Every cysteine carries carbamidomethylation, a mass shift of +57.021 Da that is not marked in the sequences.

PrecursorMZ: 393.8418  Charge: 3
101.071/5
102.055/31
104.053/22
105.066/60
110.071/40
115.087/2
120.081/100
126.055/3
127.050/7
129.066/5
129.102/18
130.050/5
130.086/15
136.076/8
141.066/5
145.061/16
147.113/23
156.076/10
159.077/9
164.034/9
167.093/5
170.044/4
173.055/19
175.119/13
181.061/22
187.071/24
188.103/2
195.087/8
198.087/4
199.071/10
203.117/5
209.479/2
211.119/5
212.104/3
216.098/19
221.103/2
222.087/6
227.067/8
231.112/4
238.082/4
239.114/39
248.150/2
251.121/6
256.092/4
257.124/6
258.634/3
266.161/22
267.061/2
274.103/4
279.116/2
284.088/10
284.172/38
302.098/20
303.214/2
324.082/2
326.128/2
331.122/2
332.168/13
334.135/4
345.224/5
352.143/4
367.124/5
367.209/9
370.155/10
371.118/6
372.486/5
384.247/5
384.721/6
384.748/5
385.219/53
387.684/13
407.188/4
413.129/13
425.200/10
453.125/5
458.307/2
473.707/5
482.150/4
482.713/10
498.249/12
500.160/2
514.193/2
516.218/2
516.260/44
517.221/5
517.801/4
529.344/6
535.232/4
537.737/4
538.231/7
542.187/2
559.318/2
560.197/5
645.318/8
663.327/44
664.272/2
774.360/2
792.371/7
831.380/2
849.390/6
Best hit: SQN(deam)GEFMTHK - 99%
Mods: deamidation on N3
Theoretical neutral mass: 1178.5026 Da
Matched intensity: 71%
Backbone bonds with an ion: 8 of 9
Protein match: Caldesmon (CALD1, Q05682)
Protein's organism: Homo sapiens
Identified fragments:
- 147.113: y1
- 284.172: y2
- 385.219: y3
- 516.260: y4
- 258.634: y4++
- 663.327: y5
- 332.168: y5++
- 792.371: y6
- 849.390: y7
- 425.200: y7++
- 482.713: y8++
- 216.098: b2
- 331.122: b3
- 129.102: y1-H2O
- 130.086: y1-NH3
- 266.161: y2-H2O
- 367.209: y3-H2O
- 498.249: y4-H2O
- 645.318: y5-H2O
- 774.360: y6-H2O
- 387.684: y6-H2O++
- 831.380: y7-H2O
- 473.707: y8-H2O++
- 537.737: y9-H2O++
- 538.231: y9-NH3++
- 198.087: b2-H2O
- 199.071: b2-NH3
- 371.118: b4-NH3
- 500.160: b5-NH3
- 188.103: a2
- 145.061: internal N(deam)G-CO
- 159.077: internal GE-CO
- 173.055: internal N(deam)G
- 187.071: internal GE
- 211.119: internal TH-CO
- 221.103: internal TH-H2O
- 239.114: internal TH
- 251.121: internal FM-CO
- 279.116: internal FM
- 284.088: internal N(deam)GE-H2O
- 302.098: internal N(deam)GE
- 352.143: internal MTH-H2O
- 370.155: internal MTH
- 517.221: internal FMTH
- 101.071: imm(Q)
- 102.055: imm(E)
- 104.053: imm(M)
- 110.071: imm(H)
- 120.081: imm(F)

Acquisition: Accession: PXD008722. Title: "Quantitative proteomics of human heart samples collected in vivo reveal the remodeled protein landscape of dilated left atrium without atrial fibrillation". The sample was taken from Homo sapiens. Proteins were digested with trypsin. Acquisition details: instrument Q Exactive, fragmentation HCD.